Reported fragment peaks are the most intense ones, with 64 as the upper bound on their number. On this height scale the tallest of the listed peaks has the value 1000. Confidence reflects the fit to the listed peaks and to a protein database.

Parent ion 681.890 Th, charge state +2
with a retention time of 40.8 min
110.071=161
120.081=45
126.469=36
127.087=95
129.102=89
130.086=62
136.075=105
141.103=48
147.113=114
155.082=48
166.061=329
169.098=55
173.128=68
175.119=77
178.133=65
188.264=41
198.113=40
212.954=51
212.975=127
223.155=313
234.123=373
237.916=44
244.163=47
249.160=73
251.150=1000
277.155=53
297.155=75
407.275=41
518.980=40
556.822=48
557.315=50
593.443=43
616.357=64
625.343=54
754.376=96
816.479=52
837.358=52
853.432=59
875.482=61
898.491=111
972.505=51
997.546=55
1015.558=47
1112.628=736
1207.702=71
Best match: LHPAQTVQEVLK
Confidence: confident
Elemental formula: C61H103N17O18
Theoretical neutral mass: 1361.7667 Da
Share of listed intensity explained: 56%
Bonds covered: 7 of 11
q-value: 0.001
Taxon: Bos taurus
Marked peaks: 147.11 -> y1; 616.36 -> y5; 816.48 -> y7; 1015.56 -> y9; 1112.63 -> y10; 556.82 -> y10++; 625.34 -> y11++; 251.15 -> b2; 875.48 -> b8; 129.10 -> y1-H2O; 130.09 -> y1-NH3; 223.16 -> a2; 141.10 -> int. PA-CO; 169.10 -> int. PA; 297.16 -> int. PAQ; 110.07 -> H immonium

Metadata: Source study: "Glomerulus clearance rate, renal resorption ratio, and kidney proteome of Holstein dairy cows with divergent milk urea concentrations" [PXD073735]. The sample was obtained from Bos taurus. The sample: strain: German Holstein; material: kidney cortex and medulla; medium: total mixed ration, 15% crude protein. The protein sample was treated with trypsin for digestion. MS/MS acquired on Q Exactive HF.